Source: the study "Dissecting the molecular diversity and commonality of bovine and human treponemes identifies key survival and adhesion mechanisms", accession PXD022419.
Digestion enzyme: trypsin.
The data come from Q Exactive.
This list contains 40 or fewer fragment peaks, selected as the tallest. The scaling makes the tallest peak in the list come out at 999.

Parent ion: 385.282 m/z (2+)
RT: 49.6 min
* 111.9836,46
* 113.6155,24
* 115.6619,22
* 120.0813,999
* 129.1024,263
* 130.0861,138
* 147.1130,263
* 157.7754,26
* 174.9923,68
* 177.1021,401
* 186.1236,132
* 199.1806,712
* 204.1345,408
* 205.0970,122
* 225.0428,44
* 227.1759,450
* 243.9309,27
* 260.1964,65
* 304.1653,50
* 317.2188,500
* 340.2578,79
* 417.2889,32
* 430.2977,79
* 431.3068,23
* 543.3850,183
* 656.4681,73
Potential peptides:
#1 ILLILGK (less likely, 35%)
#2 LILIIGK (less likely, 30%)
#3 IILLLGK (less likely, 30%)
I/L variants: identical fragment masses.
Observed mass: 768.549 Da
Peak labels, taking the likeliest candidate:
129.1024	y1-H2O
130.0861	y1-NH3
147.1130	y1
186.1236	y2-H2O
199.1806	a2
204.1345	y2
227.1759	b2
317.2188	y3
340.2578	b3
430.2977	y4
543.3850	y5
656.4681	y6